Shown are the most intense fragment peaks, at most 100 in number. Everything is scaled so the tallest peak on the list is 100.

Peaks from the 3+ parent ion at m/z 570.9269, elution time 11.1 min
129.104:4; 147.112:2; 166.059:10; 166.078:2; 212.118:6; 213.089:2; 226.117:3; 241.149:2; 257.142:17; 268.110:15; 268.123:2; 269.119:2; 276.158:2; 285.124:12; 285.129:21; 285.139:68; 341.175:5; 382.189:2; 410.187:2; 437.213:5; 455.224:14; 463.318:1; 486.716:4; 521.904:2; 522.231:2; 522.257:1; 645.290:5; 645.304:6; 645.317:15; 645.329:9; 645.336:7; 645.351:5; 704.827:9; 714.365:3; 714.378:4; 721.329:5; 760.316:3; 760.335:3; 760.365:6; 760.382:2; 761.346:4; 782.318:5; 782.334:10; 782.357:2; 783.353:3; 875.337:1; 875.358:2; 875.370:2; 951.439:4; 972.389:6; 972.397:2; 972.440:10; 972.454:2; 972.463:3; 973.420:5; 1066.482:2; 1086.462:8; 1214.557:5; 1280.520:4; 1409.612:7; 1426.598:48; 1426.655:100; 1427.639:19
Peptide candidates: {"FHPDKNPDDPNASEK": "firm, 99%"}
PTMs: none
Mass error: -3.3 ppm
Share of listed intensity explained: 52%
Bond coverage: 11 of 14
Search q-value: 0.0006
Neutral mass: 1709.759 Da
Fragment annotation: y13+ 1426.66, b2+ 285.14, a2+ 257.14, y6+ 645.32, int(PDKN) 455.22, y9+ 972.44, y13-H2O++ 704.83, y10+ 1086.46, y13-NH3+ 1409.61, y11+ 1214.56, b6-H2O+ 721.33, b8+ 951.44, y9++ 486.72, y7+ 760.34, y1+ 147.11, y8+ 875.37, int(PD) 213.09, y2+ 276.16, b3+ 382.19, y14+++ 521.90, y14++ 782.36, b7-NH3++ 410.19

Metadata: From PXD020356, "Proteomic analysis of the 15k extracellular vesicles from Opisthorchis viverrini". Organism of origin: Opisthorchis viverrini. Recorded for this sample: material: extracellular vesicles pelleting at 15,000 g (microvesicles); extract: EV cargo (luminal) proteins. The protein sample was treated with trypsin for digestion. Instrument | TripleTOF 6600.